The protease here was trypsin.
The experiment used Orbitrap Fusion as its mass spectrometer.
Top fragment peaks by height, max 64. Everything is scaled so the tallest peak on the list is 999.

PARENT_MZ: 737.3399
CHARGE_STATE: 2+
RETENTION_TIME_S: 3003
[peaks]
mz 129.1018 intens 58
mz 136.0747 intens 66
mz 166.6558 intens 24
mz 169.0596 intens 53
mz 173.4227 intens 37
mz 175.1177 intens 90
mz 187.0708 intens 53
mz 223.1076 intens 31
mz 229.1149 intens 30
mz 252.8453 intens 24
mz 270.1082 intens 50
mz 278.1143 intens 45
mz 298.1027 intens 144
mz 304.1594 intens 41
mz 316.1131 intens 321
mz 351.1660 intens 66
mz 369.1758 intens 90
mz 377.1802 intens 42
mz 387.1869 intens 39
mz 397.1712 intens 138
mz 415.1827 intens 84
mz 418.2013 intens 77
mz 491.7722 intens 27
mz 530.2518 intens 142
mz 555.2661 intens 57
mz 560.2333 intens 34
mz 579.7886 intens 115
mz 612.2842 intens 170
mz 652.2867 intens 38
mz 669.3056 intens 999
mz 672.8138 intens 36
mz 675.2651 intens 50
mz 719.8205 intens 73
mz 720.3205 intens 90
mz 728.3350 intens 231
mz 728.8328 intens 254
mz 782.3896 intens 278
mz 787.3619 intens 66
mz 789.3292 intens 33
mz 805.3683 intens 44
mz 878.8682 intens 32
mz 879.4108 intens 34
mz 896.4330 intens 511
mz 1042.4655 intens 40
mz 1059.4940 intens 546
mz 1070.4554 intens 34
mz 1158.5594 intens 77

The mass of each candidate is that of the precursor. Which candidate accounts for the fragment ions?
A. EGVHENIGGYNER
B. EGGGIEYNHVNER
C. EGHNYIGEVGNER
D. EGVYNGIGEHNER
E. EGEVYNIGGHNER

Best fit: E
Ion matches (b and y): 5 for A, 5 for B, 5 for C, 6 for D and 17 for E.

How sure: almost certain
Peak annotations:
imm. Y: 136.0747
b2-H2O: 169.0596
y1: 175.1177
b2: 187.0708
internal YN: 278.1143
b3-H2O: 298.1027
y2: 304.1594
b3: 316.1131
internal VYN: 377.1802
a4: 387.1869
b4-H2O: 397.1712
b4: 415.1827
y3: 418.2013
y9++: 530.2518
y4: 555.2661
b5-H2O: 560.2333
y10++: 579.7886
y5: 612.2842
y6-NH3: 652.2867
y6: 669.3056
y12++: 672.8138
b6-NH3: 675.2651
prec-H2O++: 728.3350
prec-NH3++: 728.8328
y7: 782.3896
b7-H2O: 787.3619
b7: 805.3683
y8-NH3: 879.4108
y8: 896.4330
y9-NH3: 1042.4655
y9: 1059.4940
y10: 1158.5594